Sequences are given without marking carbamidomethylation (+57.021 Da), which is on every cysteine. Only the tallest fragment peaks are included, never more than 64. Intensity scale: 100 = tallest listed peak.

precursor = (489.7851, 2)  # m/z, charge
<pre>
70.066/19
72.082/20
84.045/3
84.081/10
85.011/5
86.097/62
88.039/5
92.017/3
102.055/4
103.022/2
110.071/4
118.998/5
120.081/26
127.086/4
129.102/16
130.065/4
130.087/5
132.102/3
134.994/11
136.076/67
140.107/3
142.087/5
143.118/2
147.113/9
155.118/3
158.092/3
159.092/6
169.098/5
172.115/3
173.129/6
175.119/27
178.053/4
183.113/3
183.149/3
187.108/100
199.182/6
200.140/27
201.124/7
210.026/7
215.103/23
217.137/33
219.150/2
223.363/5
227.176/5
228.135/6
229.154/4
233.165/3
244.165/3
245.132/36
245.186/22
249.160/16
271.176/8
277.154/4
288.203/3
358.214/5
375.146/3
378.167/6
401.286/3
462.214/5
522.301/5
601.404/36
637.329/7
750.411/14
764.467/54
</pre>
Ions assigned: 72.082 imm. V, 86.097 imm. L/I, 88.039 a1, 136.076 imm. Y, 158.092 y1-17, 173.129 internal-LS-28, 175.119 y1, 183.113 internal-LS-18, 187.108 a2, 199.182 internal-LL-28, 201.124 internal-LS, 215.103 b2, 227.176 internal-LL, 249.160 internal-YL-28, 271.176 y2-17, 277.154 internal-YL, 288.203 y2, 378.167 b3, 401.286 y3, 601.404 y5, 764.467 y6
What it could be:
- DVYLSLLR, 0.95
Mods: none
Molecular formula: C45H75N11O13
Precursor mass error: +1.1 ppm
Share of listed intensity explained: 57%
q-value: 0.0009
Observed mass: 977.556 Da
Residues the ladder does not order: D1-V2, L4-S5

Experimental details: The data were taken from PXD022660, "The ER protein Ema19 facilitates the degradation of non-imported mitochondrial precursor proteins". Organisms in this study: Chlamydomonas reinhardtii and Saccharomyces cerevisiae. Experimental condition: material: cell lysate; medium: full medium with 2% glucose; extract: GFP-Trap co-immunoprecipitation, on-bead tryptic digest. The proteins underwent trypsin digestion. Which instrument? Q Exactive HF. Processing: isotope clusters collapsed and converted to charge 1; other peaks left as measured.